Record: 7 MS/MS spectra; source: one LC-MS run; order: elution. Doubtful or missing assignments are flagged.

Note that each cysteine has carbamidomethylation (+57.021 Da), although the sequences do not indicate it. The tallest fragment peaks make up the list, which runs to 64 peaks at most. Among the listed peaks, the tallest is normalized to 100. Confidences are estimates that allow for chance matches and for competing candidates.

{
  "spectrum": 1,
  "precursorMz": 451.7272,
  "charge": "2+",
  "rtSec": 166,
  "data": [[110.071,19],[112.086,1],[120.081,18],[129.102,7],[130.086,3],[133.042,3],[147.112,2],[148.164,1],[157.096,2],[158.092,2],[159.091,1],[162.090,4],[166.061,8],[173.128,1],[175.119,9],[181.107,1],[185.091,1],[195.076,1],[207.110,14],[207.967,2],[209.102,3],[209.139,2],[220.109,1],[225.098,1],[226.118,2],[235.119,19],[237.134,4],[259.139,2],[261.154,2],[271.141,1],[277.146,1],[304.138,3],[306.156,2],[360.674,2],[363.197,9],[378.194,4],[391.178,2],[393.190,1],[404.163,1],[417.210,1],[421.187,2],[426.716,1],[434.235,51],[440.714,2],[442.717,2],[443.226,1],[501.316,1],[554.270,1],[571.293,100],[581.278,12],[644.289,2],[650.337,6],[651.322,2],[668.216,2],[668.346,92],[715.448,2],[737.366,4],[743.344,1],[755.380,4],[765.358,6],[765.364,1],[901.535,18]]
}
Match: FSPHASTR
Certainty: 0.98
Fragment ions: y5 571.29, y6 668.35, y4 434.24, internal PH 235.12, Imm-H 110.07, Imm-F 120.08, a2 207.11, y3 363.20, y1 175.12, y6-H2O 650.34, y7 755.38, y7-H2O 737.37, y7++ 378.19, internal HA 209.10, y1-NH3 158.09, internal PHA 306.16, precursor-H2O++ 442.72, internal SP-CO 157.10, y6-NH3 651.32, y2-NH3 259.14, y5-NH3 554.27, Imm-R-NH3 112.09, y5-H2O++ 277.15, internal SPHA 393.19, internal SP 185.09, y4-NH3 417.21, internal HA-CO 181.11

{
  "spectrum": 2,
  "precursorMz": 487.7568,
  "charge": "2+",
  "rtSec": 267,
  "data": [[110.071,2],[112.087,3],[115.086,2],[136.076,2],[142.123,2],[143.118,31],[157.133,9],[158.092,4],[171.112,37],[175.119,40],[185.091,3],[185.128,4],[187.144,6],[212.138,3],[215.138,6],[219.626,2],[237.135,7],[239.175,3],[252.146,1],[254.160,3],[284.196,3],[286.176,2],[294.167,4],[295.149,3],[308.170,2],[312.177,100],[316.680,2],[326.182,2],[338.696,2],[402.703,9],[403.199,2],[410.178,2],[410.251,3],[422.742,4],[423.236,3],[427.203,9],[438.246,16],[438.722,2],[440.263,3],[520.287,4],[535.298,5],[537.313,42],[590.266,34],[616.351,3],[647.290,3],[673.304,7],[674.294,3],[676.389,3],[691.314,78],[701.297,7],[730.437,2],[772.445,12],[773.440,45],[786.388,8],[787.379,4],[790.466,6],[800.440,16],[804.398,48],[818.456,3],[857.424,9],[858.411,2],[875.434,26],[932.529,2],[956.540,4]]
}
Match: not identified

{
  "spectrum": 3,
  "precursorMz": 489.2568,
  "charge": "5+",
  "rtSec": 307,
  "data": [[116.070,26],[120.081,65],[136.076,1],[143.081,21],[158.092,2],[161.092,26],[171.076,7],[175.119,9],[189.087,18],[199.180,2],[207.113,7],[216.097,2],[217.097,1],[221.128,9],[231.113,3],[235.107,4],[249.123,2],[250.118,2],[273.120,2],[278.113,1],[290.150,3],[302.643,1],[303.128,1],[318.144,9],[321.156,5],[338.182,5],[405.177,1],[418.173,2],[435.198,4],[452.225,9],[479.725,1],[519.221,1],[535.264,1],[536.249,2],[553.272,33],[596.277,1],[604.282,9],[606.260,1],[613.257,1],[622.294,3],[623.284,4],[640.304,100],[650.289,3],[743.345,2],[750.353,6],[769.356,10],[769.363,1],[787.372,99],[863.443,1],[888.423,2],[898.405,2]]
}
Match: no reliable match

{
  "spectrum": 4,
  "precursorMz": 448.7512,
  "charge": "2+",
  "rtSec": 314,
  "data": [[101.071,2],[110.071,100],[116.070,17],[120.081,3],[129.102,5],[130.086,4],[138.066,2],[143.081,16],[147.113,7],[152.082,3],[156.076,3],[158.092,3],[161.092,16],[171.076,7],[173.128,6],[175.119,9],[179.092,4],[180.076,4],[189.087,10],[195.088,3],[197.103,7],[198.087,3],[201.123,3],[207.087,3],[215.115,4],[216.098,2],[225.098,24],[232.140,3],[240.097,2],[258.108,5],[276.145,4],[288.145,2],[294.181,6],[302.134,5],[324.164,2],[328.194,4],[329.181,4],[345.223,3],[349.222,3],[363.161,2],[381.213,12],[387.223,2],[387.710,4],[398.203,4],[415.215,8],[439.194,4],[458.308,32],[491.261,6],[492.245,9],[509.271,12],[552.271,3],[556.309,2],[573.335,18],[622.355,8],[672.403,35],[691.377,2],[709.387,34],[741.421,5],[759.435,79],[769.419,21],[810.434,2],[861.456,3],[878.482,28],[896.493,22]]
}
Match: HSVDLIGR
Certainty: 0.90
Fragment ions: Imm-H 110.07, y7 759.44, y6 672.40, y4 458.31, b2 225.10, precursor 896.49, y5 573.34, y1 175.12, internal SVDL 415.22, a2 197.10, internal SVD 302.13, y7-H2O 741.42, y3-NH3 328.19, y2-NH3 215.12, b4 439.19, y2 232.14, b5 552.27, y1-NH3 158.09, y3 345.22, b2-H2O 207.09, y5-NH3 556.31, b3 324.16

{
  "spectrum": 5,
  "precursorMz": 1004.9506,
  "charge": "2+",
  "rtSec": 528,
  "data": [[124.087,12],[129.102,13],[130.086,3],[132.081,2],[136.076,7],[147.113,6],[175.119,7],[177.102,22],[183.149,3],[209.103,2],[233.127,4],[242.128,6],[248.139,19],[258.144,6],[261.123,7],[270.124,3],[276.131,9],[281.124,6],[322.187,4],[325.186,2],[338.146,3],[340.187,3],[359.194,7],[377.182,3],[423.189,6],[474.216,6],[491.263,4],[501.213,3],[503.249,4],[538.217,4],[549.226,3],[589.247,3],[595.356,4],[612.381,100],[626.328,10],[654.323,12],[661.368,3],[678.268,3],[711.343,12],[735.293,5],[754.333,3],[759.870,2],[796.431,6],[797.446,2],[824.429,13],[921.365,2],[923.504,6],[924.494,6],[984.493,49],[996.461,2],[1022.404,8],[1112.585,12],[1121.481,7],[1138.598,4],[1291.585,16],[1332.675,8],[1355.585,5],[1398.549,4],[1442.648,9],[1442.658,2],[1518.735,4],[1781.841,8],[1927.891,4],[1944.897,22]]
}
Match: no confident match

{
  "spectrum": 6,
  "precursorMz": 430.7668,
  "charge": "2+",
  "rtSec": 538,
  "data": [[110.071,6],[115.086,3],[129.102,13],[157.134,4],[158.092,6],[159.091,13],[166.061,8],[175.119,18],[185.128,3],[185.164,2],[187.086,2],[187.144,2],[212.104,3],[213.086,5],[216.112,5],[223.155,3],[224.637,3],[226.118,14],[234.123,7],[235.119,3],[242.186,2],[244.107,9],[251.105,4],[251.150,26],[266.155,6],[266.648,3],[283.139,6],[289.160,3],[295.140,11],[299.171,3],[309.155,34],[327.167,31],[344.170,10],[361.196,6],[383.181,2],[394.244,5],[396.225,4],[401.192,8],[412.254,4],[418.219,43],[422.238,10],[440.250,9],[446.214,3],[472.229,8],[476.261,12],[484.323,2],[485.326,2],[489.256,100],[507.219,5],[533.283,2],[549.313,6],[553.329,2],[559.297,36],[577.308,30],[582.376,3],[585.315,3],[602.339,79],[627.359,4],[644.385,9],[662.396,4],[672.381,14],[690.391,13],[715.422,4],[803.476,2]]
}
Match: unassigned

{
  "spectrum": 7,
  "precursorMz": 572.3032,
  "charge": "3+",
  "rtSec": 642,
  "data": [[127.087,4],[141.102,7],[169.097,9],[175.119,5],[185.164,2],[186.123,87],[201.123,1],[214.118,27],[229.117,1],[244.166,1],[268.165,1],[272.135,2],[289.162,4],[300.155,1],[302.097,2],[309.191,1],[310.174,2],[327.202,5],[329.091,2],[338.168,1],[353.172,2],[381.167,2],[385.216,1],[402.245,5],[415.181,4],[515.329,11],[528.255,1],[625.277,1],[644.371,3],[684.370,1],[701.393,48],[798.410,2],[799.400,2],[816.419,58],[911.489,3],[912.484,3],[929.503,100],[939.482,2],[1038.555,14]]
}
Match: no confident match
Seems to contain ions of: NVLDGELLNR, charge 2, m/z 571.81; its peaks: y1 175.12, b2 214.12, y2 289.16, b3 327.20, y3 402.25, y4 515.33, y5 644.37, y6 701.39, y7 816.42, y8 929.50

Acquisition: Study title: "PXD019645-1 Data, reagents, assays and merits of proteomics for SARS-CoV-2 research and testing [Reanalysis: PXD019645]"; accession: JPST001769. Peptides were generated by digestion with trypsin. Mass spectrometer used: Orbitrap Fusion Lumos.